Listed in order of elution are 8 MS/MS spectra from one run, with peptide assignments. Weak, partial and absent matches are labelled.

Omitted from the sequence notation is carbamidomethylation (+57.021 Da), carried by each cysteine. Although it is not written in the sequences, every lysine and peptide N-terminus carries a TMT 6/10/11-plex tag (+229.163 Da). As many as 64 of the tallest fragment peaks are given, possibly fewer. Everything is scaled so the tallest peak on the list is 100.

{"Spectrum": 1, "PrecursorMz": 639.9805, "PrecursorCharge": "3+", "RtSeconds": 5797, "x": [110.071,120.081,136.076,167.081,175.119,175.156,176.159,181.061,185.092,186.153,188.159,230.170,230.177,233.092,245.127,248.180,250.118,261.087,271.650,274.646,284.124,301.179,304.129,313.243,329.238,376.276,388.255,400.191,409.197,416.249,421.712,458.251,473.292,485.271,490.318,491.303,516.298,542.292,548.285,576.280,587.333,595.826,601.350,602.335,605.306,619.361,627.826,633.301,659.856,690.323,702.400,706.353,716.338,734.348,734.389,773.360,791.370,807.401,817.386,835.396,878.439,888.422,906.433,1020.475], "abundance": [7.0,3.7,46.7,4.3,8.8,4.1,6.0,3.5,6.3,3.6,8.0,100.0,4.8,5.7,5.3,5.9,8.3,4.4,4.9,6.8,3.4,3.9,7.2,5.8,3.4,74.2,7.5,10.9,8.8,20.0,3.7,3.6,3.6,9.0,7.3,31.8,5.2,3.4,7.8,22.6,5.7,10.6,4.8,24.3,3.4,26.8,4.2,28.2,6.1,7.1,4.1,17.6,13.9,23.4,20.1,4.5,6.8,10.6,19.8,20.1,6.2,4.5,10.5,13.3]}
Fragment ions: {"y1": 376.28, "y2": 491.30, "y3": 619.36, "y4": 734.39, "b1": 416.25, "b2": 576.28, "b3": 633.30, "b4": 734.35, "b5": 835.40, "b6": 906.43, "b7": 1020.48, "y2-18": 473.29, "y3-18": 601.35, "y3-17": 602.34, "y3-18(2+)": 301.18, "b4-18": 716.34, "b5-18": 817.39, "b6-18": 888.42, "a1": 388.26, "a2": 548.29, "a3": 605.31, "a4": 706.35, "a5": 807.40, "a6": 878.44, "Y immonium": 136.08, "tag ion": 230.17}
Proposed sequence: WCGTTANYDQDK with an M+1 precursor (prob. 99%)

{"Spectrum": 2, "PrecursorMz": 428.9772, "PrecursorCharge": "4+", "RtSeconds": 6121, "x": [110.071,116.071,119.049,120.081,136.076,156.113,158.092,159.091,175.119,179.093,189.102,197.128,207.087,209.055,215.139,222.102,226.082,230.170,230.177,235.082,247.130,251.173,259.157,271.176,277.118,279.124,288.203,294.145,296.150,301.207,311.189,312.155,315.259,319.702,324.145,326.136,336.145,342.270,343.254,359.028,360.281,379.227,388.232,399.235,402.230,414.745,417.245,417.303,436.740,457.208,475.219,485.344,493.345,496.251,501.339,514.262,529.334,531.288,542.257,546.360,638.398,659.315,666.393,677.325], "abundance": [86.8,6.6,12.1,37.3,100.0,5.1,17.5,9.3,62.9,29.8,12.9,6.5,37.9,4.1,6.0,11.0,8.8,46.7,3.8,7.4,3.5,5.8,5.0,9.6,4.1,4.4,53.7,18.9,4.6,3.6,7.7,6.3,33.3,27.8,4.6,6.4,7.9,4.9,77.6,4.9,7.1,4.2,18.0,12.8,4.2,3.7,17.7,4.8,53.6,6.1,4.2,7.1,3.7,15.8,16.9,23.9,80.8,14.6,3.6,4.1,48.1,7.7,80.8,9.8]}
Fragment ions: {"y1": 175.12, "y2": 288.20, "y3": 417.25, "y4": 531.29, "b1": 343.25, "b2": 529.33, "b3": 666.39, "b4(2+)": 402.23, "b5(2+)": 436.74, "y1-17": 158.09, "y2-17": 271.18, "y3-18": 399.24, "y4-17": 514.26, "y5-17": 677.33, "a1": 315.26, "a2": 501.34, "a3": 638.40, "internal HS[Dehydrated]-28": 179.09, "internal HS[Dehydrated]": 207.09, "internal WH-28": 296.15, "internal WH": 324.15, "H immonium": 110.07, "F immonium": 120.08, "Y immonium": 136.08, "W immonium": 159.09, "tag ion": 230.17}
Proposed sequence: IWHHS[Dehydrated]FYNELR (prob. 90%)

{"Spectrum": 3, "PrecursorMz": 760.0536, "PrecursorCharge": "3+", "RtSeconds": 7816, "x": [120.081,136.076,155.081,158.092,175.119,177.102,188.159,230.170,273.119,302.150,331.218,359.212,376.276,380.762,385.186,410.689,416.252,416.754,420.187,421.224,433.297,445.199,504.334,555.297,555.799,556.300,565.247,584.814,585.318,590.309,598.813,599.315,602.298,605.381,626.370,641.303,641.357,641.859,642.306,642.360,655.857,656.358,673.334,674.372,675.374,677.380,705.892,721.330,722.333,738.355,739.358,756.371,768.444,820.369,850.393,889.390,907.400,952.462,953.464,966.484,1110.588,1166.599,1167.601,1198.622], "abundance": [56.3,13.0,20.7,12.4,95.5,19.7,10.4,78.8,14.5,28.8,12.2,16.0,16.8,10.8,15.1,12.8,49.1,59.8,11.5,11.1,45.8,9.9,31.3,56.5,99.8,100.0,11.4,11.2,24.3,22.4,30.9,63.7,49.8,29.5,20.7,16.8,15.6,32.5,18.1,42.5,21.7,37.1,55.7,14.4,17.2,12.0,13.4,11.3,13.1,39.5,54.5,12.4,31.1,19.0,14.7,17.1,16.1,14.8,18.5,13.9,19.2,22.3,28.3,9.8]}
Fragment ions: {"y1": 376.28, "y2": 433.30, "y3": 504.33, "y4": 605.38, "y5": 768.44, "b4": 602.30, "b5": 673.33, "b6": 820.37, "b7": 907.40, "b6-64": 756.37, "b7-18": 889.39, "F immonium": 120.08, "Y immonium": 136.08, "tag ion": 230.17}
Proposed sequence: GEADAM[Oxidation]SLDGGFIYTAGK with an M+1 precursor (prob. 80%) or GEADAM[Oxidation]SLDGGFLYTAGK with an M+1 precursor (prob. 15%)
The I/L forms fit the peaks equally well.

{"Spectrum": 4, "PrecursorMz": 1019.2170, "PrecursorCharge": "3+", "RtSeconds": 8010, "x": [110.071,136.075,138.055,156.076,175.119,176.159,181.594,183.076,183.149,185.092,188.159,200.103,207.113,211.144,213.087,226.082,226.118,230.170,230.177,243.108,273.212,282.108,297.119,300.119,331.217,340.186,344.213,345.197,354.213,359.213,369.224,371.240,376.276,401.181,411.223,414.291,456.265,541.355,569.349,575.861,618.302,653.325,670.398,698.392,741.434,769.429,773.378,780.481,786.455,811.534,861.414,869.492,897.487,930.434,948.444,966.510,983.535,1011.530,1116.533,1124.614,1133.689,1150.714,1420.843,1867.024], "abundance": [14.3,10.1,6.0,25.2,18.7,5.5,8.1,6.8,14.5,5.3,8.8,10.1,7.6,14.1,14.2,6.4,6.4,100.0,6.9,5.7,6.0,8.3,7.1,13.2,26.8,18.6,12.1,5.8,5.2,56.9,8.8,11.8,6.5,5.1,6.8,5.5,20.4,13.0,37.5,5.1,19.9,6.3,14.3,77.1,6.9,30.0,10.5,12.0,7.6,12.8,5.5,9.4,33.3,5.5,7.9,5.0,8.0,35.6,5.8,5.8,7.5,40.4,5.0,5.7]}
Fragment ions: {"y1": 175.12, "y3": 371.24, "b1": 359.21, "b2": 456.27, "b3": 569.35, "b4": 698.39, "b5": 769.43, "b6": 897.49, "b7": 1011.53, "b8": 1124.61, "y3-17": 354.21, "y5-64": 811.53, "y8-64": 1150.71, "y11-64": 1420.84, "y15-64": 1867.02, "a1": 331.22, "a3": 541.36, "a4": 670.40, "a5": 741.43, "a6": 869.49, "a7": 983.54, "internal PDS-18": 282.11, "internal PDS": 300.12, "internal PLE": 340.19, "internal PLEA": 411.22, "internal PLEAQN": 653.33, "tag ion": 230.17}
Proposed sequence: EPLEAQNIPDSFGNVPLEM[Oxidation]KPVR with an M+1 precursor (prob. 60%) or EPLEAQNIPDSFGNVP[Oxidation]LEMKPVR with an M+1 precursor (prob. 15%) or EPLEAQNIP[Oxidation]DSFGNVPLEMKPVR with an M+1 precursor (prob. 15%) or other (prob. 10%)
Positional isomers that this scan does not fully resolve.

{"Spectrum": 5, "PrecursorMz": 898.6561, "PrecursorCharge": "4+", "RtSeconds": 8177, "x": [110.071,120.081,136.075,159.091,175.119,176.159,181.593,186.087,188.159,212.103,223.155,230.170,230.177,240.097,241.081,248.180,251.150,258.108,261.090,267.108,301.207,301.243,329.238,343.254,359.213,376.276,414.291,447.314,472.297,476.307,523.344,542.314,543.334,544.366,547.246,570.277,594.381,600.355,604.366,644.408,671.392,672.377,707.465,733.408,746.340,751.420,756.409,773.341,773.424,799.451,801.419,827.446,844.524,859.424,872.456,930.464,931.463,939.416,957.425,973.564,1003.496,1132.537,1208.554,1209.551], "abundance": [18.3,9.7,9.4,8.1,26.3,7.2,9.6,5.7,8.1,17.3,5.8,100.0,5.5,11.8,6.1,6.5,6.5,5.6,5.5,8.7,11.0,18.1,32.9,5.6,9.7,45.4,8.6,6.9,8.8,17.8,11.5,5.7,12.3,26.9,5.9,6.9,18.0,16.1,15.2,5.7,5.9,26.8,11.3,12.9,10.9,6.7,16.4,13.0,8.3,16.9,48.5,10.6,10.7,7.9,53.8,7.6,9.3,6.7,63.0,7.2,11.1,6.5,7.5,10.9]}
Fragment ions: {"y1": 175.12, "y4": 547.25, "y6": 773.34, "y8": 957.43, "b1": 301.21, "b2": 414.29, "b3": 543.33, "b4": 672.38, "b5": 801.42, "b6": 872.46, "b7": 1003.50, "b8": 1132.54, "y8-18": 939.42, "a5": 773.42, "H immonium": 110.07, "tag ion": 230.17}
Proposed sequence: ALEEEAMEQVGQAEHLEEEHDPSPEEQDR with an M+1 precursor (prob. 90%)

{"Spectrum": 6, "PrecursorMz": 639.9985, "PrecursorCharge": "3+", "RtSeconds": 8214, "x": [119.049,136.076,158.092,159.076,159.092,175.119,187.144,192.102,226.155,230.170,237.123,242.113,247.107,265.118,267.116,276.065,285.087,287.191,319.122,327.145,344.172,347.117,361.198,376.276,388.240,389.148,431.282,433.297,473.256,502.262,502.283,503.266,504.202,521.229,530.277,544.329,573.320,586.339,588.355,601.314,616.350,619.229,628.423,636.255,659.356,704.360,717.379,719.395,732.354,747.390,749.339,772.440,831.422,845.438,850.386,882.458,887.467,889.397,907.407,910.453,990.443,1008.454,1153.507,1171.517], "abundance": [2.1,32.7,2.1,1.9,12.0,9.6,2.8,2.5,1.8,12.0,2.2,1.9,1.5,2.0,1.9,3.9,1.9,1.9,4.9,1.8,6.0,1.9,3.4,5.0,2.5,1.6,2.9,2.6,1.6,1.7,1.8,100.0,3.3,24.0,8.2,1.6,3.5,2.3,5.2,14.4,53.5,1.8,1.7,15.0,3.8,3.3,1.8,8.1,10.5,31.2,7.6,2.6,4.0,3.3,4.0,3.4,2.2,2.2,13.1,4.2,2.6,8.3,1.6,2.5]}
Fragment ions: {"y1": 376.28, "y2": 433.30, "y4": 659.36, "y5": 772.44, "y6": 887.47, "b3": 530.28, "b4": 601.31, "b5": 732.35, "b6": 845.44, "y3-18": 544.33, "a3": 502.28, "a4": 573.32, "a5": 704.36, "W immonium": 159.09, "tag ion": 230.17}
Proposed sequence: DGQAMLWDLN[Ammonia-loss]EGK (prob. 40%) or other (prob. 60%)

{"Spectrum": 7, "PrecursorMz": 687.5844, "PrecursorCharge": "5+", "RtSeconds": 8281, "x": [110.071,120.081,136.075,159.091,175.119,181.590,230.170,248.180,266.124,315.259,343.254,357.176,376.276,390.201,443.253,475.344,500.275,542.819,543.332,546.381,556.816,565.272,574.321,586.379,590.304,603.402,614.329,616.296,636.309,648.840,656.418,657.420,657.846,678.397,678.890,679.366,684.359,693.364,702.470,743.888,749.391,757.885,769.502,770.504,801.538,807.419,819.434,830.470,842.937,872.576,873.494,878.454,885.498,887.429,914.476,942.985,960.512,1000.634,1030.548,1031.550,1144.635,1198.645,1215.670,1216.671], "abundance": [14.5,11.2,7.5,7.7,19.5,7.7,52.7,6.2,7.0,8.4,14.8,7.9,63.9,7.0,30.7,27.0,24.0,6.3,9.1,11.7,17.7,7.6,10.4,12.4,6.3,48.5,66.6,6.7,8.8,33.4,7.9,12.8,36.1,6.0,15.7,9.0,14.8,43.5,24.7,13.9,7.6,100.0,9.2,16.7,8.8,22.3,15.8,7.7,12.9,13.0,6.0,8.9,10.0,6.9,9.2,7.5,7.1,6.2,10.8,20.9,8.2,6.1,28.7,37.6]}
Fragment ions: {"y1": 376.28, "y2": 475.34, "y3": 546.38, "y4": 603.40, "y5": 702.47, "y6": 801.54, "y7": 872.58, "y8": 1000.63, "b6": 885.50, "b6(2+)": 443.25, "b8(2+)": 500.28, "b9(2+)": 556.82, "b10(2+)": 614.33, "b11(2+)": 657.85, "b12(2+)": 693.36, "b13(2+)": 757.89, "b14(2+)": 807.42, "b15(2+)": 842.94, "b16(2+)": 878.45, "y4-17": 586.38, "b11-18(2+)": 648.84, "b12-18(2+)": 684.36, "internal HQ": 266.12, "H immonium": 110.07, "tag ion": 230.17}
Proposed sequence: RLEAADGGLDSAEVAAQLGLEHQAVVGAVK with an M+1 precursor (prob. 98%)

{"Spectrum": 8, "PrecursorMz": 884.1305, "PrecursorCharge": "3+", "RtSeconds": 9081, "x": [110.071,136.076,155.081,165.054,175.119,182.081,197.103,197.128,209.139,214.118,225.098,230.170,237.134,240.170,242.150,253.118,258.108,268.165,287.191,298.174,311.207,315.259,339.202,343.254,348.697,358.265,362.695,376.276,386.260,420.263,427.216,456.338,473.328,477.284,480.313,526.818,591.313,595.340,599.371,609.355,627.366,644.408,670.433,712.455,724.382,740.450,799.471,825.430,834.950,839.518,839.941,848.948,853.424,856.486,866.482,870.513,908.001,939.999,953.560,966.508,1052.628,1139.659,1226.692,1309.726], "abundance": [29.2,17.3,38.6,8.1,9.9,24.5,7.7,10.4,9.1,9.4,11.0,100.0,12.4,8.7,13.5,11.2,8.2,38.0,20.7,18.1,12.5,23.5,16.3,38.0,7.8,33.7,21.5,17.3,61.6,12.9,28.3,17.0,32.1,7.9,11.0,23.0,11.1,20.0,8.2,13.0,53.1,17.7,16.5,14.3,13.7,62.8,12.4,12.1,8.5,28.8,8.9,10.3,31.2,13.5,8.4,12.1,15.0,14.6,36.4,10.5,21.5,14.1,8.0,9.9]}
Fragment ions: {"y1": 182.08, "y2": 253.12, "y6": 591.31, "b1": 287.19, "b2": 386.26, "b5": 627.37, "b6": 740.45, "b7": 839.52, "b8": 953.56, "b9": 1052.63, "b10": 1139.66, "b11": 1226.69, "b15(2+)": 848.95, "b5-18": 609.36, "b12-64": 1309.73, "b15-18(2+)": 839.94, "b17-18(2+)": 940.00, "a2": 358.27, "a5": 599.37, "a6": 712.46, "internal GLA": 242.15, "internal PGL": 268.17, "internal PGLA": 339.20, "H immonium": 110.07, "Y immonium": 136.08, "tag ion": 230.17}
Proposed sequence: GVPGSIVNVSSM[Oxidation]VSHVTYPGLAAY (prob. 95%)

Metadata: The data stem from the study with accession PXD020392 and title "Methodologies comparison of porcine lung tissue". Sample organism: Sus scrofa domesticus. Sample conditions: material: lung tissue; tmt mix: control and hydrogen sulfide inhalation lung samples; fraction: fraction 4. Protease for the digest: trypsin. Acquired on Orbitrap Fusion Lumos with HCD.